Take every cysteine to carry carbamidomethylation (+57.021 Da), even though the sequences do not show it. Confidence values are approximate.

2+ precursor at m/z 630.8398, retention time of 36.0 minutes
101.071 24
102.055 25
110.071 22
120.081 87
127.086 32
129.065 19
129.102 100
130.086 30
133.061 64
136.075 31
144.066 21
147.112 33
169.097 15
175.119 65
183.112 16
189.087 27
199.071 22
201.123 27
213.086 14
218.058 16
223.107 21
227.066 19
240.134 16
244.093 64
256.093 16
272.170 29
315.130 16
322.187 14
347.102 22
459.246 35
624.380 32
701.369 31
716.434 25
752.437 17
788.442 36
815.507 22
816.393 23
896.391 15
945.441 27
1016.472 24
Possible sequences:
1) GCEVVVTGK[+43.0058]LR - 0.35
Peak annotations:
ion	m/z
E immonium	102.055
y1	175.119
b2	218.058
b3	347.102
y6	716.434
y7	815.507

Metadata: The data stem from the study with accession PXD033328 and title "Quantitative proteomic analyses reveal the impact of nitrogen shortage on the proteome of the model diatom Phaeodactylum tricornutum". Species of origin: Phaeodactylum tricornutum. The study provides a reference proteome of the model diatom Phaeodactylum tricornutum under nitrogen shortage. Cells were grown for 7 days in triplicate flasks in nitrogen-rich (10N10P) or nitrate-free (00N10P) artificial seawater medium, and proteomes were compared by label-free quantitative proteomics. Experimental condition: strain: Pt1 CCMP2561; material: cells; time: 7 days. Proteolysis was carried out with trypsin. Fragmentation was carried out by HCD, with Q Exactive HF as the instrument.